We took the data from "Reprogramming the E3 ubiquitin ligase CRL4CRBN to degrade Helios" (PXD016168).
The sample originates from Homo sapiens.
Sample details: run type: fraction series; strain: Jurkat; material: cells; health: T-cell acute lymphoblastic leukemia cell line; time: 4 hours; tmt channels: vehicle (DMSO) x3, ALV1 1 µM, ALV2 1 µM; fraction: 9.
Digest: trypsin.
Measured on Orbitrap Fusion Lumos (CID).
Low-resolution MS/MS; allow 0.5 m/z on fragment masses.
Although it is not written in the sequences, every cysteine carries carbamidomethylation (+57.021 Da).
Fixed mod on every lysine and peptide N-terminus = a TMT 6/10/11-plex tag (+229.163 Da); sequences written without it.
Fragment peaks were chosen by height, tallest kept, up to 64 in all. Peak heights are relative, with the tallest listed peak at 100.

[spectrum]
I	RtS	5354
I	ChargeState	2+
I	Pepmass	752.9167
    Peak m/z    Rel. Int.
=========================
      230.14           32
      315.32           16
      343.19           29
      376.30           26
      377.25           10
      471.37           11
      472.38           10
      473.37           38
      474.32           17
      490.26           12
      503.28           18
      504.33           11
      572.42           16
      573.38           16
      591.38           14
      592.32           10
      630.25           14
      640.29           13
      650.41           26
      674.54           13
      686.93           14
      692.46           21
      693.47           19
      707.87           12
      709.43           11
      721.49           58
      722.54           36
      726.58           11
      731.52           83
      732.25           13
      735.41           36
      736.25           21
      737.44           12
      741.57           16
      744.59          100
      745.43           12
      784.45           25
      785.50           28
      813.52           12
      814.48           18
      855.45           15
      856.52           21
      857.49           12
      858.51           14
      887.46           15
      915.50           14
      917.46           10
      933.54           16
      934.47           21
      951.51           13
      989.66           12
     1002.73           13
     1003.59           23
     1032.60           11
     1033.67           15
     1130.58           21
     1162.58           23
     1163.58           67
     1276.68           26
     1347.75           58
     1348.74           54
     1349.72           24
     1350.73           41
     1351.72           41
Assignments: 376.30: y1 +K; 490.26: y2 +N; 591.38: y3 +T; 692.46: y4 +T; 855.45: y5 +Y; 1162.58: y7 +CF; 343.19: b1 +I; 503.28: b2 +C; 650.41: b3 +F; 813.52: b4 +Y; 315.32: a1
Peptide: ICFYTTNK
Estimated probability: 99%
Close rivals: none found
Modifications: only the fixed ones
Molecular formula: C63[13C]8H111N13[15N]2O18S
Theoretical neutral mass: 1503.8161 Da
Bond coverage: 7 of 7
Protein's organism: Homo sapiens
Neutral mass: 1503.819 Da